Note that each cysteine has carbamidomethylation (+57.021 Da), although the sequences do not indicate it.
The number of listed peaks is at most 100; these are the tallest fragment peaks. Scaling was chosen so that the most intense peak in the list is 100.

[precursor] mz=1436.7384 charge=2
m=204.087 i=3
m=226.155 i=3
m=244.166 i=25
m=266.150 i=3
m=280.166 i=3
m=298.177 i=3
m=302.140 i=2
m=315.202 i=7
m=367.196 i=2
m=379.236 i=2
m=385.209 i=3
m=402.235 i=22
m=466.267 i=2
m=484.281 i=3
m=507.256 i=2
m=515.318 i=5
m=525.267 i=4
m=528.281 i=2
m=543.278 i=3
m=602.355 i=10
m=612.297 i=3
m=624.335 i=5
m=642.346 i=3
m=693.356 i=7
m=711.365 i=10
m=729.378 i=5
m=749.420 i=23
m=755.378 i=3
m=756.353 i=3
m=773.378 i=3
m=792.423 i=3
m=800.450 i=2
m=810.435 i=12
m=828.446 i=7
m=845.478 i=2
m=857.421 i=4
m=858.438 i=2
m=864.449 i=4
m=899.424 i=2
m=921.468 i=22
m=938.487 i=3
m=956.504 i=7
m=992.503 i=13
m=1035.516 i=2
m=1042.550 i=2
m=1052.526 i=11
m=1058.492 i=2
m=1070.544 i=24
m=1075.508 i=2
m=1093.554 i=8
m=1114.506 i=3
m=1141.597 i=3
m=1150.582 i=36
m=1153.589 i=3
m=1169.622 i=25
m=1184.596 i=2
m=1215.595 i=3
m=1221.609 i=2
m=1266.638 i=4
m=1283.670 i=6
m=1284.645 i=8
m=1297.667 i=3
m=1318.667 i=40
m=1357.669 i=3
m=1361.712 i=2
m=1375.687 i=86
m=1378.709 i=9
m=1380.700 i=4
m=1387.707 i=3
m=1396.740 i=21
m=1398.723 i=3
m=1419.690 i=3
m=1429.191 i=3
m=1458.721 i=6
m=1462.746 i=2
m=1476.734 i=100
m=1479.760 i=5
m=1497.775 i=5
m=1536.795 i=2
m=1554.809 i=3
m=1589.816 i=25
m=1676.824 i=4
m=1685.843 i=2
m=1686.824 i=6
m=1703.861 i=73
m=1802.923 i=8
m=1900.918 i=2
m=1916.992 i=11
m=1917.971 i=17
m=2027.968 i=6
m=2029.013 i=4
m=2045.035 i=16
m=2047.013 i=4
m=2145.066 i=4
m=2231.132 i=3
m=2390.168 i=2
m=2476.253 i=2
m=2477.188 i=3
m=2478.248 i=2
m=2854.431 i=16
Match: VPSISGTSVQNVNITGPAGTAGDFSISAPK (99%)
Formula: C124H202N34O44
Mass error: +0.3 ppm
Intensity explained: 81%
Cleavages seen: 24 of 29
Protein match: AHNAK nucleoprotein (ahnak, F1QZ50)
Protein positions: 615-644
Species: Danio rerio
Neutral mass: 2871.462 Da
Annotation: 226.155 is y_2-H2O | 244.166 is y_2 | 266.150 is b_3-H2O | 298.177 is y_3-NH3 | 315.202 is y_3 | 379.236 is b_4-H2O | 385.209 is y_4-NH3 | 402.235 is y_4 | 466.267 is b_5-H2O | 484.281 is b_5 | 515.318 is y_5 | 543.278 is int(PSISGT) | 602.355 is y_6 | 624.335 is b_7-H2O | 642.346 is b_7 | 711.365 is b_8-H2O | 729.378 is b_8 | 749.420 is y_7 | 800.450 is a_9 | 810.435 is b_9-H2O | 828.446 is b_9 | 864.449 is y_8 | 921.468 is y_9 | 938.487 is b_10-H2O | 956.504 is b_10 | 992.503 is y_10 | 1042.550 is a_11 | 1052.526 is b_11-H2O | 1070.544 is b_11 | 1093.554 is y_11 | 1150.582 is y_12 | 1169.622 is b_12 | 1221.609 is y_13 | 1266.638 is b_13-NH3 | 1283.670 is b_13 | 1318.667 is y_14 | 1357.669 is y_15-H2O | 1375.687 is y_15 | 1396.740 is b_14 | 1458.721 is y_16-H2O | 1476.734 is y_16 | 1497.775 is b_15 | 1536.795 is b_16-H2O | 1554.809 is b_16 | 1589.816 is y_17 | 1685.843 is y_18-H2O | 1686.824 is y_18-NH3 | 1703.861 is y_18 | 1802.923 is y_19 | 1916.992 is y_20 | 2045.035 is y_21 | 2231.132 is y_23 | 2476.253 is y_26

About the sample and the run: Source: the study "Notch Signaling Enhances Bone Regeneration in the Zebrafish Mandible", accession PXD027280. The sample under study is from Danio rerio. Sample conditions: material: regenerating mandible tissue. Digestion of the proteins employed trypsin. Analysis was carried out on Q Exactive HF. The software merged each recognised isotope cluster into one peak at charge 1.